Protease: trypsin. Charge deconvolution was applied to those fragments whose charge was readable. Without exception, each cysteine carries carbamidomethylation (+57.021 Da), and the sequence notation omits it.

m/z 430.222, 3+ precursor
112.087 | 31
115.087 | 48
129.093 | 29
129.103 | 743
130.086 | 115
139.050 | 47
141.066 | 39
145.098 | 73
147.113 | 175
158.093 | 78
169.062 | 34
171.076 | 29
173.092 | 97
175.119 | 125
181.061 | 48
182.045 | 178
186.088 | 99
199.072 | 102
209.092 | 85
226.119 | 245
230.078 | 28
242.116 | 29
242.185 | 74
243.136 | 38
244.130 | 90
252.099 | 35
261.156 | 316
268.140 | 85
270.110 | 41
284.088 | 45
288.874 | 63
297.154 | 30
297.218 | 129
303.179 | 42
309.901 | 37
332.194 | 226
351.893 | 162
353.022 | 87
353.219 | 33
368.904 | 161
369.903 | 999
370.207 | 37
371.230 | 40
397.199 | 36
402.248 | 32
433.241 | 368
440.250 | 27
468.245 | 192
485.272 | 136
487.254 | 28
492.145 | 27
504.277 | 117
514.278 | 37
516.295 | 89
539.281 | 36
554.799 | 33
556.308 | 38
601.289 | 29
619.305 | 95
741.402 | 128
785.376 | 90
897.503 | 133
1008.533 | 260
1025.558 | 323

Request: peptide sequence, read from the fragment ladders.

The precursor at m/z 430.222, charge 3+, has a neutral mass of 1287.644 Da.

y ladder, read from the C-terminal end, beginning with water plus a proton (19.018):
y1 147.113: +128.095 = K
y2 261.156: +114.043 = N
y3 332.194: +71.038 = A
y4 433.241: +101.047 = T
y5 504.277: +71.036 = A
y6 619.305: +115.028 = D
Intact peptide (MH+) less the final y ion: 669.35 = an unassigned stretch

The b ions, taken from the N-terminus, build up from a proton (1.007):
b2 242.185: +241.178 = a gap that may be K + L/I (this step gives no order)
b3 371.230: +129.045 = E
b4 485.272: +114.042 = N
b5 556.308: +71.036 = A
b7 785.376: +229.068 = a gap that may be D + N (this step gives no order)

b 556.308 plus y 619.305 differs from the neutral mass plus two protons by 114.05 = N

Sequence with mass gaps: (241.178 Da)ENANDATANK.

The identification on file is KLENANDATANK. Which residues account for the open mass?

241.178: KL, 241.179 by calculation
The peptide's calculated mass is 1287.642 Da.

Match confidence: confident
Fragment annotation:
129.103,y1-18
433.241,y4
261.156,y2
332.194,y3
468.245,b4-17
147.113,y1
485.272,b4
504.277,y5
130.086,y1-17
619.305,y6
244.130,y2-17
785.376,b7
242.185,b2
371.230,b3
243.136,b4^2
556.308,b5
539.281,b5-17
353.219,b3-18
601.289,y6-18
487.254,y5-17